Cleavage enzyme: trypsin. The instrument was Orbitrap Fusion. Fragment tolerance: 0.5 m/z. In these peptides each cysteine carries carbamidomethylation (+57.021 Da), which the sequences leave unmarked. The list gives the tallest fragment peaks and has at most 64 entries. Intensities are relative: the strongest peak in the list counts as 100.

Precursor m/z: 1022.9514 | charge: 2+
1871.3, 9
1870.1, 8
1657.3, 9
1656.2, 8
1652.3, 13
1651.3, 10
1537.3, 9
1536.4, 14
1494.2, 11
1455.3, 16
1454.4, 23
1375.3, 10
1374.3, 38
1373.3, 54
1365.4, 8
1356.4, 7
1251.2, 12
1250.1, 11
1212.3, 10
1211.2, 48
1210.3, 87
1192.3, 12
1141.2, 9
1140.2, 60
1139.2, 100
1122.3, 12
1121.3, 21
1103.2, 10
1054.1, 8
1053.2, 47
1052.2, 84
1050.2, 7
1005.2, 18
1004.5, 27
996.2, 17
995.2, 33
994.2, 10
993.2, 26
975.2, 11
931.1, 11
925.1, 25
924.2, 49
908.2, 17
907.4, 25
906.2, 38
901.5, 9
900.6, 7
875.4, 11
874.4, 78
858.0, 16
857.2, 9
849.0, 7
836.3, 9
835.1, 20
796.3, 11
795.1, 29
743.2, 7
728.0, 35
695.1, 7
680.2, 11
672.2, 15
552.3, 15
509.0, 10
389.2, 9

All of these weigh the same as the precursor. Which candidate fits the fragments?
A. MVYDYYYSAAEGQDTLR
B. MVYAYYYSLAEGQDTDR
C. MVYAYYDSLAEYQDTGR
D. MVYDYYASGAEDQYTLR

D, i.e. MVYDYYASGAEDQYTLR.

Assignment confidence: 99%
Assigned peaks: b4 (509.0); b5 (672.2); y5 (680.2); y6 (795.1); y6 M+1 (796.3); b6 (835.1); b6 M+1 (836.3); b7 (906.2); y7 (924.2); y7 M+1 (925.1); b8-H2O (975.2); b8 (993.2); b8 M+1 (994.2); y8 (995.2); y8 M+1 (996.2); b9 (1050.2); y9 (1052.2); y9 M+1 (1053.2); b10-H2O (1103.2); b10 or y10-H2O (1121.3); y10 (1139.2); y10 M+1 (1140.2); y11-H2O (1192.3); y11 (1210.3); y11 M+1 (1211.2); b11 (1250.1); y12-NH3 (1356.4); b12 (1365.4); y12 (1373.3); y12 M+1 (1374.3); y13 (1536.4); y13 M+1 (1537.3)